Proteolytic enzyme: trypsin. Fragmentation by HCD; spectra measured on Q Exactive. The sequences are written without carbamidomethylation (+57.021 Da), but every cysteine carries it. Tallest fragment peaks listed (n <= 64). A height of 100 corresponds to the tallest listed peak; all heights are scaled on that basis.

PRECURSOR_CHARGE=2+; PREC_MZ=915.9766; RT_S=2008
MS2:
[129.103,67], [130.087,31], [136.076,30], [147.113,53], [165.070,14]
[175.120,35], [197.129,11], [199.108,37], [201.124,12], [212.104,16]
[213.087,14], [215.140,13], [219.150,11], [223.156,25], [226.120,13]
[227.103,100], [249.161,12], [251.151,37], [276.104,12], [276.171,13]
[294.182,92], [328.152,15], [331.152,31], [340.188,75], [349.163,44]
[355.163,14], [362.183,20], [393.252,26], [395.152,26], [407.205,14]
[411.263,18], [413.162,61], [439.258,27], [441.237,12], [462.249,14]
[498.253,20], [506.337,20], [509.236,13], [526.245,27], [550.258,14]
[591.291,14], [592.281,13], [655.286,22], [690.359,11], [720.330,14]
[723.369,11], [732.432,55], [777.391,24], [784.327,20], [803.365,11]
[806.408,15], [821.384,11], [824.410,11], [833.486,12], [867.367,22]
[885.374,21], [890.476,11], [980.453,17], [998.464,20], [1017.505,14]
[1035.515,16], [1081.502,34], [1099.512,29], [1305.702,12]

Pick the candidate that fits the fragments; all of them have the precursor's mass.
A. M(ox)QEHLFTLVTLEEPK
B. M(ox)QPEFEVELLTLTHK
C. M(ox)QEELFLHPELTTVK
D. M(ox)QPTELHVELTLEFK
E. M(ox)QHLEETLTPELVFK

Best fit: E

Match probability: 99%
Annotation:
| m/z | ion |
|---|---|
| 129.103 | y(1)-H2O |
| 130.087 | y(1)-NH3 |
| 147.113 | y(1) |
| 212.104 | b(2)-CH4SO |
| 276.104 | b(2) |
| 276.171 | y(2)-H2O |
| 294.182 | y(2) |
| 328.152 | internal TPE |
| 340.188 | internal PEL |
| 349.163 | b(3)-CH4SO |
| 393.252 | y(3) |
| 395.152 | b(3)-H2O |
| 413.162 | b(3) |
| 439.258 | internal PELV |
| 441.237 | internal LTPE |
| 462.249 | b(4)-CH4SO |
| 498.253 | a(4) |
| 506.337 | y(4) |
| 509.236 | internal HLEE |
| 526.245 | b(4) |
| 550.258 | b(9)²⁺ |
| 591.291 | b(5)-CH4SO |
| 655.286 | b(5) |
| 720.330 | b(6)-CH4SO |
| 732.432 | y(6) |
| 784.327 | b(6) |
| 821.384 | b(7)-CH4SO |
| 833.486 | y(7) |
| 867.367 | b(7)-H2O |
| 885.374 | b(7) |
| 980.453 | b(8)-H2O |
| 998.464 | b(8) |
| 1035.515 | b(9)-CH4SO |
| 1081.502 | b(9)-H2O |
| 1099.512 | b(9) |
| 1305.702 | y(11) |